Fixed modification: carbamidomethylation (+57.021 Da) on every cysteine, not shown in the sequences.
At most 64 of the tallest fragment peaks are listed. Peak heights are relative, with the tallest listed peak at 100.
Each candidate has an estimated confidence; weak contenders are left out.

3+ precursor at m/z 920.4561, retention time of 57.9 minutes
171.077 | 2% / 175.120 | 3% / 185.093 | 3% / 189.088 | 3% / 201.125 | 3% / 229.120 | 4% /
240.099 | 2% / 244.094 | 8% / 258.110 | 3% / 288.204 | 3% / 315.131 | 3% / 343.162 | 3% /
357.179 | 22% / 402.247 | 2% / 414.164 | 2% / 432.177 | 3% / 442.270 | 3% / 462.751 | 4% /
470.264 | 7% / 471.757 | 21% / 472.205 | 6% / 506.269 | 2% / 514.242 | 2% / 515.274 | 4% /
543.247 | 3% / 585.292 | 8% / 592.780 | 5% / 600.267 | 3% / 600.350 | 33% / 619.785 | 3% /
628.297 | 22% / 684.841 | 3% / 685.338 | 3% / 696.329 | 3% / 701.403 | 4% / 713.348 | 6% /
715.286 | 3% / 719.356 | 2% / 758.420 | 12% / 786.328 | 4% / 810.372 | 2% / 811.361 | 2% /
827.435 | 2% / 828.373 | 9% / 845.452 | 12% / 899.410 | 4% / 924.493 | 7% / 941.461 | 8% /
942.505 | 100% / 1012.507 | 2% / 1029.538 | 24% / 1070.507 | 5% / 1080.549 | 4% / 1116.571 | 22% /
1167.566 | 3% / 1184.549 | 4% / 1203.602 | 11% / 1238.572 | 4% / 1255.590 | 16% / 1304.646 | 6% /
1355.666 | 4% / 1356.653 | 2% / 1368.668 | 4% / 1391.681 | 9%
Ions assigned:
171.077  int ST-H2O
175.120  y1+
185.093  int SP
189.088  int ST
201.125  a2+
229.120  b2+
244.094  int DQ
288.204  y2+
315.131  int ENA
343.162  int PSGT
357.179  b3+
402.247  y3+
442.270  a4+
462.751  y9-H2O++
470.264  b4+
471.757  y9++
472.205  int DQLD
506.269  y10-H2O++
515.274  y10++
585.292  b5+
600.350  y5+
696.329  b6-NH3+
701.403  y6+
713.348  b6+
758.420  y7+
810.372  b7-H2O+
827.435  y8-H2O+
828.373  b7+
845.452  y8+
924.493  y9-H2O+
941.461  b8+
942.505  y9+
1012.507  y10-NH3+
1029.538  y10+
1070.507  b9+
1116.571  y11+
1184.549  b10+
1203.602  y12+
1238.572  b11-NH3+
1255.590  b11+
1304.646  y13+
1368.668  b12+
1391.681  y14+
Proposed sequence: LDQLDQDIENALSTSSSPSGTPTNLR
Probability correct: 0.99
Modified residues: none | Formula: C113H187N33O47 | Mass error: +7.5 ppm | Bond coverage: 23 of 25 | Protein's organism: Homo sapiens | Residues whose order the peaks leave open: L1-D2, P22-T23

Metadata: Species sampled: Homo sapiens. Enzyme: trypsin. Fragmentation = HCD.